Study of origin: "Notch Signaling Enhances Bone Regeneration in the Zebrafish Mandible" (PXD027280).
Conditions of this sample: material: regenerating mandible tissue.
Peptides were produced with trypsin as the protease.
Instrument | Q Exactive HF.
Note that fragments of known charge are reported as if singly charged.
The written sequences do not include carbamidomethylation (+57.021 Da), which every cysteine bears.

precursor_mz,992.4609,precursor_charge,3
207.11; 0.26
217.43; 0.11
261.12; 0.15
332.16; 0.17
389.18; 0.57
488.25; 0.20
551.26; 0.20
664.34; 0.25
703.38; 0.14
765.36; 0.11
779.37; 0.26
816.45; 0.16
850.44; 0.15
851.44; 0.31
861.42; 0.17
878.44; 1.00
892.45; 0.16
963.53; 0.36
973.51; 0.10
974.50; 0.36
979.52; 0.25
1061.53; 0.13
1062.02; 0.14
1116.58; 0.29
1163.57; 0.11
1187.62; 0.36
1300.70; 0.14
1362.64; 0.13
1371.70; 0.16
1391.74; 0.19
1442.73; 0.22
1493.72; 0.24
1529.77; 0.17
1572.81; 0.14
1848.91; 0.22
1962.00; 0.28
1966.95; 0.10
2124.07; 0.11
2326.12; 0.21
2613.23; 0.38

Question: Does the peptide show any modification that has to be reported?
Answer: No.

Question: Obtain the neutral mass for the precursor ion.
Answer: M = (m/z − 1.00728) × 3 = 2974.361 Da.

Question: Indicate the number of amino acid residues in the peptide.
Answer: It contains 26 residues.

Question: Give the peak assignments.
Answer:
703.38	y6
816.45	y7
979.52	y8
1116.58	y9
1187.62	y10
1300.70	y11
1572.81	y14
851.44	y15(2+)
1848.91	y16
1962.00	y17
1061.53	y18(2+)
2326.12	y20
1163.57	y20(2+)
2613.23	y23
1362.64	y24-17(2+)
207.11	a2

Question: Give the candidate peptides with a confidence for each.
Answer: AYQGDDGFCLFESNAIAHYLSNDVLR
Reliability: 99%

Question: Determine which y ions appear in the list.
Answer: y6, y7, y8, y9, y10, y11, y14, y15, y16, y17, y18, y20 and y23.

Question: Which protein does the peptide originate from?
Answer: Elongation factor 1-gamma (eef1g, Q6PE25), residues 60 to 85.